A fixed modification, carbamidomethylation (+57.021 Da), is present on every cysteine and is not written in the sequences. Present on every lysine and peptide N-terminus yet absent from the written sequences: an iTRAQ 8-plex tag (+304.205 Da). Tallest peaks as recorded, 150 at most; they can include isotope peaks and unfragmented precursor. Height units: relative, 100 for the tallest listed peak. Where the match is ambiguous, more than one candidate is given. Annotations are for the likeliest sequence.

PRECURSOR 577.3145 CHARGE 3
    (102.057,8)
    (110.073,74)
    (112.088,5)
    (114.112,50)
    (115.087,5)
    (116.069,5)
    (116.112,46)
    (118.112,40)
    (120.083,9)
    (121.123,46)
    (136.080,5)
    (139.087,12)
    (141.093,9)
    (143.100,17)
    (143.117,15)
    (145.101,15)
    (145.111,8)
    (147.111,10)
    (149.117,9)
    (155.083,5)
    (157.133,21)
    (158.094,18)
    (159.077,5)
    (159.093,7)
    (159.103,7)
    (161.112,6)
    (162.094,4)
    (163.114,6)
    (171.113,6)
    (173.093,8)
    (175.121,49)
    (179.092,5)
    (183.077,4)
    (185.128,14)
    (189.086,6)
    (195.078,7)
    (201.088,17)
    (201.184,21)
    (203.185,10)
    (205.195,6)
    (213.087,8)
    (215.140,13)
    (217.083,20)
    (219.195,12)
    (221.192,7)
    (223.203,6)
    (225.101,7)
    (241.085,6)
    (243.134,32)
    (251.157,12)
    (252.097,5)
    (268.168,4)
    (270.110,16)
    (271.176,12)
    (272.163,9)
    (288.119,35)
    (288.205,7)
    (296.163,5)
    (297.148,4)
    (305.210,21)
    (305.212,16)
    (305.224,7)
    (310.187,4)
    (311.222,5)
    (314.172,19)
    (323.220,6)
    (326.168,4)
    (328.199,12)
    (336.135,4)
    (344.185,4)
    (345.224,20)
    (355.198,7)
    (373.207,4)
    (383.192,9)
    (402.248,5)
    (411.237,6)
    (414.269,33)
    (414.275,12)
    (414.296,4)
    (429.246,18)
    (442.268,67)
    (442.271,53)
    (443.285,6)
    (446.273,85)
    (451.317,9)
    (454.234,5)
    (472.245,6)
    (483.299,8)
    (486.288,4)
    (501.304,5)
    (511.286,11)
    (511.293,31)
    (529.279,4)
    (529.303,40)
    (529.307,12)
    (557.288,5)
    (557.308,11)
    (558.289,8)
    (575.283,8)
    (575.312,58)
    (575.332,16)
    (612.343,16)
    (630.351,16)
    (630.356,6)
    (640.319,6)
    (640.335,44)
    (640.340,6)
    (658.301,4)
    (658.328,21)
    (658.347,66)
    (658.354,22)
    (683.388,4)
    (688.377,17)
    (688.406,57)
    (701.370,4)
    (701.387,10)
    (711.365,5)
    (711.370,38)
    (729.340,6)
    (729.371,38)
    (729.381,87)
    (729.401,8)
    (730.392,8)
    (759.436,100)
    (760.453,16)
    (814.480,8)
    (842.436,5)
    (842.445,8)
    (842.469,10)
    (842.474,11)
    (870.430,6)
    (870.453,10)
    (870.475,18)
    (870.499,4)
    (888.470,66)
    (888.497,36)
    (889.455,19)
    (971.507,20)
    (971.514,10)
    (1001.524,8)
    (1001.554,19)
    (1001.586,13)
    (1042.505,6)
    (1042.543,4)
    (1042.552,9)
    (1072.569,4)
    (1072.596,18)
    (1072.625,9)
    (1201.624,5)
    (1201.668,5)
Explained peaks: 175.121 [y1+ +R] | 288.205 [y2+ +I] | 345.224 [y3+ +G] | 446.273 [y4+ +T] | 575.312 [y5+ +E] | 688.406 [y6+ +L] | 759.436 [y7+ +A] | 888.470 [y8+ +E] | 1001.554 [y9+ +L] | 1072.596 [y10+ +A] | 1201.624 [y11+ +E] | 442.271 [b1+ +H] | 529.303 [b2+ +S] | 658.347 [b3+ +E] | 729.381 [b4+ +A] | 842.469 [b5+ +L] | 971.507 [b6+ +E] | 1042.552 [b7+ +A] | 158.094 [y1-NH3+] | 271.176 [y2-NH3+] | 328.199 [y3-NH3+] | 429.246 [y4-NH3+] | 557.308 [y5-H2O+] | 558.289 [y5-NH3+] | 870.475 [y8-H2O+] | 511.293 [b2-H2O+] | 640.335 [b3-H2O+] | 711.370 [b4-H2O+] | 414.275 [a1+] | 501.304 [a2+] | 630.351 [a3+] | 701.387 [a4+] | 143.117 [int GI-CO] | 157.133 [int AL-CO] | 159.077 [int TG] | 171.113 [int GI] | 173.093 [int EA-CO] | 183.077 [int EA-H2O] | 185.128 [int AL] | 189.086 [int SE-CO] | 201.088 [int EA] | 215.140 [int LE-CO] | 217.083 [int SE] | 243.134 [int LE] | 270.110 [int SEA-H2O] | 288.119 [int SEA] | 296.163 [int EAL-H2O] | 314.172 [int EAL] | 110.073 [imm H] | 112.088 [imm R-NH3] | 305.212 [whole tag] | 114.112 [reporter] | 116.112 [reporter] | 118.112 [reporter] | 121.123 [reporter]
Possible peptides:
  HSEALEALETGIR [0.99]
Modified residues: only the fixed ones; Chemical formula: C67[13C]7H124N21[15N]O25; Error: -5.6 ppm; Bond coverage: 12 of 12; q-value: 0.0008; Source protein: FERM, ARHGEF and pleckstrin domain-containing protein 1 (FARP1, A0ABI7YJ78); Residues: 642-654; Protein's organism: Felis catus

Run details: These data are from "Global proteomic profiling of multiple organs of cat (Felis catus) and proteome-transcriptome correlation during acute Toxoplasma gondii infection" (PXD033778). Species of origin: Felis catus. Experimental condition: time: 7 days post-infection. Enzymatic digestion was performed using trypsin. Instrument for these spectra: TripleTOF 5600.